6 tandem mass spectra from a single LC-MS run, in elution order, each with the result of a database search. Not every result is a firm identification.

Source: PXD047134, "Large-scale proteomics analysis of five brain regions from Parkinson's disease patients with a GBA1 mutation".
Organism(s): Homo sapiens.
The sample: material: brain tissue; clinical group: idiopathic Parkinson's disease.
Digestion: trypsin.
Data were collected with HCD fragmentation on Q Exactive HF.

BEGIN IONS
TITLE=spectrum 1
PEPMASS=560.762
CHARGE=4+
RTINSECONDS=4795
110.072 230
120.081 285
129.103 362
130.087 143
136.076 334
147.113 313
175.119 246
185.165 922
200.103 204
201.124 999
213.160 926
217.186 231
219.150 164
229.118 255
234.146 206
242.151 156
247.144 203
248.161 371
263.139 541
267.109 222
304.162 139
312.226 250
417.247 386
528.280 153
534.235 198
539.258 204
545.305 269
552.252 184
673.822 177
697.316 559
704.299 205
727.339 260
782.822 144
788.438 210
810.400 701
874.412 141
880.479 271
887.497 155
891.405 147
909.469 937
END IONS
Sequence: EHGIDPTGTYHGDSDLQLER
Reliability: high
Assignments: 175.119: y1; 304.162: y2; 417.247: y3; 545.305: y4; 267.109: b2; 528.280: y4-17; 534.235: b5-18; 782.822: b15-18^2+; 110.072: immonium H; 136.076: immonium Y

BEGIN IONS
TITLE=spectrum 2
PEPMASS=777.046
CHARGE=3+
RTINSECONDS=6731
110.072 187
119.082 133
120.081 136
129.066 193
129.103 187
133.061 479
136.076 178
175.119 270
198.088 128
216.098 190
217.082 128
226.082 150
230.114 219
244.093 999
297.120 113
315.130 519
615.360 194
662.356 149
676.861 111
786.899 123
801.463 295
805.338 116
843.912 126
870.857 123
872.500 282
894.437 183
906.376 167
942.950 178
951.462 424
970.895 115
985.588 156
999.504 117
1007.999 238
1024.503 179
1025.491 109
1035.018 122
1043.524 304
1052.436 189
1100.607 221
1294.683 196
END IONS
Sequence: N[Deamidated]QALNTDNYGHDLASVQALQR
Reliability: moderate
Runners-up: NQ[Deamidated]ALNTDNYGHDLASVQALQR - very low
Assignments (best match): 175.119: y1; 615.360: y5; 801.463: y7; 872.500: y8; 985.588: y9; 1100.607: y10; 1294.683: y12; 843.912: y15^2+; 894.437: y16^2+; 951.462: y17^2+; 1007.999: y18^2+; 1043.524: y19^2+; 244.093: b2; 315.130: b3; 942.950: y17-17^2+; 999.504: y18-17^2+; 1035.018: y19-17^2+; 226.082: b2-18; 297.120: b3-18; 216.098: a2; 217.082: internal-TD; 110.072: immonium H; 136.076: immonium Y

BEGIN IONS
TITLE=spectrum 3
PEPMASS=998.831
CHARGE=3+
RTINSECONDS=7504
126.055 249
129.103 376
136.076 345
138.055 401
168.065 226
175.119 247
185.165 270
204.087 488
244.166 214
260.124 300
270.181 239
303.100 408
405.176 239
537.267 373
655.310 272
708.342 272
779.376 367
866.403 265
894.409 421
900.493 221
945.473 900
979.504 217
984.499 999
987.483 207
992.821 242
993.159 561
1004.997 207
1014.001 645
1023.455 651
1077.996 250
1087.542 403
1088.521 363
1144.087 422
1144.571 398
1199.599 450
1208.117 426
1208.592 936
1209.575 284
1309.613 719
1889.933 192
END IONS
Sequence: TGTYR[Deamidated]QLFHPEQLITGKEDAANNYAR
Reliability: low
Assignments: 175.119: y1; 779.376: y7; 894.409: y8; 1023.455: y9; 1309.613: y12; 655.310: y12^2+; 1889.933: y17; 945.473: y17^2+; 1014.001: y18^2+; 1087.542: y19^2+; 1208.117: y21^2+; 260.124: b3; 708.342: b6; 1144.087: b20^2+; 1004.997: y18-18^2+; 1199.599: y21-17^2+; 405.176: b4-18; 1088.521: b9-17; 992.821: p-18^3+; 993.159: p-17^3+; 136.076: immonium Y

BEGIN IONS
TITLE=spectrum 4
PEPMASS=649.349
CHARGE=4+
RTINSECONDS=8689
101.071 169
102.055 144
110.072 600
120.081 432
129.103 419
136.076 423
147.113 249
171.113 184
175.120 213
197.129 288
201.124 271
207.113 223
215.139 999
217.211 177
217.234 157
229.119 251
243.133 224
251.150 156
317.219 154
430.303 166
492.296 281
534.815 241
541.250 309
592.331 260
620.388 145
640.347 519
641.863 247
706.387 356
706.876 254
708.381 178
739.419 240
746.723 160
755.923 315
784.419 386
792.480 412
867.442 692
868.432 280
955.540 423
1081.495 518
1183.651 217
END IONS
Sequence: EILDSRGNPTVEVDLYTAKGLFR picked at isotope +1
Reliability: very high
Assignments: 175.120: y1; 492.296: y4; 620.388: y5; 792.480: y7; 955.540: y8; 534.815: y9^2+; 1183.651: y10; 592.331: y10^2+; 641.863: y11^2+; 706.387: y12^2+; 755.923: y13^2+; 708.381: y19^3+; 746.723: y20^3+; 784.419: y21^3+; 243.133: b2; 867.442: b8-18; 868.432: b8-17; 102.055: a1; 215.139: a2; 171.113: internal-GL; 201.124: internal-TV; 229.119: internal-LD; 120.081: immonium F; 136.076: immonium Y

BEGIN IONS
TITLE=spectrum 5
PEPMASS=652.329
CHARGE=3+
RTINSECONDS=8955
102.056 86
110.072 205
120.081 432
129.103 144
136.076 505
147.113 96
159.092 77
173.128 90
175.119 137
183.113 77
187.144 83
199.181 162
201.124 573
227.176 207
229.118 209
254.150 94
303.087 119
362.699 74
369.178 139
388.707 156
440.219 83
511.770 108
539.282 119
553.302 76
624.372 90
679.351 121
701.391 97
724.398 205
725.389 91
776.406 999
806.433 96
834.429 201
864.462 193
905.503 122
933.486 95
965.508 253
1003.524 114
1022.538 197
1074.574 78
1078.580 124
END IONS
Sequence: N[Deamidated]LEGYVGFANLPNQVYR
Reliability: high
Assignments: 175.119: y1; 679.351: y5; 776.406: y6; 388.707: y6^2+; 1003.524: y8; 1074.574: y9; 229.118: b2; 201.124: a2; 102.056: immonium E; 120.081: immonium F; 136.076: immonium Y

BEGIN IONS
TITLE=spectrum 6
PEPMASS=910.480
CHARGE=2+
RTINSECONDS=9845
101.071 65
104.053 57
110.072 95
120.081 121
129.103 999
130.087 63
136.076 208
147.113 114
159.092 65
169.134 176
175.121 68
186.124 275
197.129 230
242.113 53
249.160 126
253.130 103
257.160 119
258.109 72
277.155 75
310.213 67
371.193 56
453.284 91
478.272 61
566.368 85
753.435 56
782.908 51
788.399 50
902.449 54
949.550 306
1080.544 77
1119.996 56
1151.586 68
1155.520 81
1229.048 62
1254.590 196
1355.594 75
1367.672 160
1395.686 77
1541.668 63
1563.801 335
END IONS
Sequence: AGKPVICATQMLESMIK
Reliability: high
Assignments: 147.113: y1; 478.272: y4; 1080.544: y9; 1151.586: y10; 1254.590: y11; 1367.672: y12; 1563.801: y14; 257.160: b3; 453.284: b5; 566.368: b6; 129.103: y1-18; 130.087: y1-17; 101.071: a2; 310.213: internal-PVI; 104.053: immonium M